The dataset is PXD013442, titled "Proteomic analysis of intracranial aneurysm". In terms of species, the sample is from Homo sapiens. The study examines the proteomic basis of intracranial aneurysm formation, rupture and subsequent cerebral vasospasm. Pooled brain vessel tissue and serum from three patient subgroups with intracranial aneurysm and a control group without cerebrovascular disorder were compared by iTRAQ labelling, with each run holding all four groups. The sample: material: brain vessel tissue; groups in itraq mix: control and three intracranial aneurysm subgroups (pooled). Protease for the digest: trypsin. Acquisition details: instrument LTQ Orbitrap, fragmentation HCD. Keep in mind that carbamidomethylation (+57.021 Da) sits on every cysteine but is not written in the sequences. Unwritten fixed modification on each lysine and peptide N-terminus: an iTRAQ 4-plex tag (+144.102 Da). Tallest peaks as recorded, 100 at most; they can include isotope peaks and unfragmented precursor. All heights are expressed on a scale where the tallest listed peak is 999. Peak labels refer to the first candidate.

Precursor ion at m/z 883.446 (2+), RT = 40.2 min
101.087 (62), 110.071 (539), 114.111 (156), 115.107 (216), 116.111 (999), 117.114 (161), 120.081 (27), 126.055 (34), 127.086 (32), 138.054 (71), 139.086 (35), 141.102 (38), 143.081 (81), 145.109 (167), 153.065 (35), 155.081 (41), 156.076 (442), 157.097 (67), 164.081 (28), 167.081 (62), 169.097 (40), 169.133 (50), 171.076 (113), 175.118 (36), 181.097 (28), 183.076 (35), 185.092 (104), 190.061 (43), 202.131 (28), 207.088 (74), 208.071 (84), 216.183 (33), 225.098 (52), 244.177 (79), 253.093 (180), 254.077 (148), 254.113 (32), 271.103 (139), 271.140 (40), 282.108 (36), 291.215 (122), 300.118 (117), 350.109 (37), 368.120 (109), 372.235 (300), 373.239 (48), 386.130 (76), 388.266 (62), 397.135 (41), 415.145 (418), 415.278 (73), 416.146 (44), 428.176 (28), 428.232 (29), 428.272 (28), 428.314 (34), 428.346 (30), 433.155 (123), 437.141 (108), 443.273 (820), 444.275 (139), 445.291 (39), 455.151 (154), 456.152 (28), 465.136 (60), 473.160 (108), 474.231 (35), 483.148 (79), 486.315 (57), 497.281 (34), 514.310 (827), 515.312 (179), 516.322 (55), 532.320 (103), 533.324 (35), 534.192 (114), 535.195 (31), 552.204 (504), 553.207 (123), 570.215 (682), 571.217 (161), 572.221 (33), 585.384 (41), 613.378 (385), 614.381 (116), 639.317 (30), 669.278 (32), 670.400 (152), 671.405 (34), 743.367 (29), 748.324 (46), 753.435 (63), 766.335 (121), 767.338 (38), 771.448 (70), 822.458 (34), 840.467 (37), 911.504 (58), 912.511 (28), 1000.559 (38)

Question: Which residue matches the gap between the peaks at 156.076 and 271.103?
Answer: Observed difference: 115.027. Matching residue: asparagine (N) with deamidation. Residue mass: 115.027.

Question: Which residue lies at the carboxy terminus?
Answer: H, histidine.

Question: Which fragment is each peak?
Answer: y1 (156.08), y2 (271.10), y3 (386.13), y4 (473.16), y5 (570.22), y6 (669.28), y7 (766.34), b1 (244.18), b2 (372.24), b3 (443.27), b4 (514.31), b5 (613.38), b6 (670.40), b7 (771.45), b10 (1000.56), y2-H2O (253.09), y2-NH3 (254.08), y3-H2O (368.12), y4-H2O (455.15), y5-H2O (552.20), y7-H2O (748.32), b4-NH3 (497.28), b7-H2O (753.44), b8-H2O (840.47), b9-H2O (911.50), a1 (216.18), a3 (415.28), a4 (486.32), a5 (585.38), int. AP-CO (141.10), int. AA (143.08), int. VG (157.10), int. PS-H2O (167.08), int. AP (169.10), int. PS (185.09), int. QAA (271.14), int. PSD-H2O (282.11), int. PSD (300.12), int. PSDN[Deamidated] (415.15), immonium H (110.07), cleaved tag (145.11), reporter ion (114.11), reporter ion (115.11), reporter ion (116.11), reporter ion (117.11), b2 13C (373.24), int. PSDN[Deamidated] 13C (416.15), b3 13C (444.28), y4-H2O 13C (456.15), b4 13C (515.31), y5-H2O 13C (553.21), y5 13C (571.22), y5 13C2 (572.22), b5 13C (614.38), b6 13C (671.41), y7 13C (767.34), b9-H2O 13C (912.51)

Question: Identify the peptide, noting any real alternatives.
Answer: VQAAVGTSAAPVPSDN[Deamidated]H [very high]